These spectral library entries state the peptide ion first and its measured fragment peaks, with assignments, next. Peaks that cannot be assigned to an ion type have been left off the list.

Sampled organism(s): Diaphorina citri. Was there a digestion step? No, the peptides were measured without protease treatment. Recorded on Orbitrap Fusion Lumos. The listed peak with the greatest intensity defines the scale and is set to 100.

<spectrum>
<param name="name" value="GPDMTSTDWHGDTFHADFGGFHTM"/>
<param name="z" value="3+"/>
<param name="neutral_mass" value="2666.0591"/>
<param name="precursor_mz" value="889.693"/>
<mz>110.071 120.081 127.086 155.081 159.076 159.091 185.091 187.071 213.087 239.114 251.105 270.108 370.158 388.166 649.275 778.342 796.342 829.846 838.846 911.378 931.886 1083.444 1083.936 1133.972</mz>
<i>100 20 32 23 6 9 8 7 27 11 12 93 18 18 6 6 10 7 9 7 6 7 10 8</i>
<assignment>"immonium H" "immonium F" "a2" "b2" "int(AD-CO)" "immonium W" "int(PD-CO)" "int(AD)" "int(PD)" "int(HT)" "y2" "b3" "y3-H2O" "y3" "y6" "y7-H2O" "y7" "y15-H2O++" "y15++" "y8" "y16++" "y19++" "y19++ 13C" "y20++"</assignment>
</spectrum>
Est. probability: 99%

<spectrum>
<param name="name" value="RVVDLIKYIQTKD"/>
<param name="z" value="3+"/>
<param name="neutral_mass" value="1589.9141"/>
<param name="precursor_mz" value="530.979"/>
<mz>101.071 120.081 134.045 136.076 212.140 230.150 262.139 363.187 448.247 470.271 473.239 474.216 485.298 491.246 494.303 524.976 525.307 550.846 561.333 583.356 604.328 614.879 656.394 656.898 665.403 668.450 696.443 749.388 767.392 824.535 895.488</mz>
<i>8 29 6 43 8 26 20 17 25 70 7 9 16 17 23 10 17 11 12 89 24 7 13 13 12 20 100 6 45 19 30</i>
<assignment>"immonium Q" "b2-NH3++" "y1" "immonium Y" "int(TK-H2O)" "int(TK)" "y2" "y3" "y7++" "b4" "y4-H2O" "y4-NH3" "b8-H2O++" "y4" "b8++" "prec-H2O+++" "prec-NH3+++" "b9++" "y9++" "b5" "y5" "b10++" "b11-H2O++" "b11-H2O++ 13C" "b11++" "a6" "b6" "y6-H2O" "y6" "b7" "y7"</assignment>
</spectrum>
Est. probability: 99%